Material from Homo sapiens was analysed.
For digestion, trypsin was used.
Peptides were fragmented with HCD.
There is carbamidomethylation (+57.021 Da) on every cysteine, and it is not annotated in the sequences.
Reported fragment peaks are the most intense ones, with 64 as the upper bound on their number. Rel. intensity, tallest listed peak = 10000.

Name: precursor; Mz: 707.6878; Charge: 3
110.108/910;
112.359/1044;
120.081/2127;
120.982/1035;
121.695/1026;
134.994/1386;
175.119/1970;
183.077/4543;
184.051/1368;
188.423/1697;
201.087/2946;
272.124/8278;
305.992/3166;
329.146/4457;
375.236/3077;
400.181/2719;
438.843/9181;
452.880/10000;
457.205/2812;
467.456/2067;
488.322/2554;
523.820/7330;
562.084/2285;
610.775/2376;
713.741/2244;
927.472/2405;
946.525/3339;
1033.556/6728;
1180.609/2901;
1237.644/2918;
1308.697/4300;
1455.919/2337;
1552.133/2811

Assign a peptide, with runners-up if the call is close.
- (ac)-SAAGAGAGVEAGFSSEELLSLR | 0.99

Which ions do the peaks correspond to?
- 175.12: y1
- 375.24: y3
- 488.32: y4
- 946.53: y8
- 1033.56: y9
- 1180.61: y10
- 1237.64: y11
- 1308.70: y12
- 201.09: b2
- 272.12: b3
- 329.15: b4
- 400.18: b5
- 457.21: b6
- 183.08: b2-H2O
- 120.08: imm(F)

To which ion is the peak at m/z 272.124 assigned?
It is b3 at m/z 272.124: the first 3 residues (SAA), charge 1+.

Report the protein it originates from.
Ankyrin repeat domain-containing protein 10 (ANKRD10, Q9NXR5), residues 2 to 23.

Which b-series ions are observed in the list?
b2, b3, b4, b5 and b6.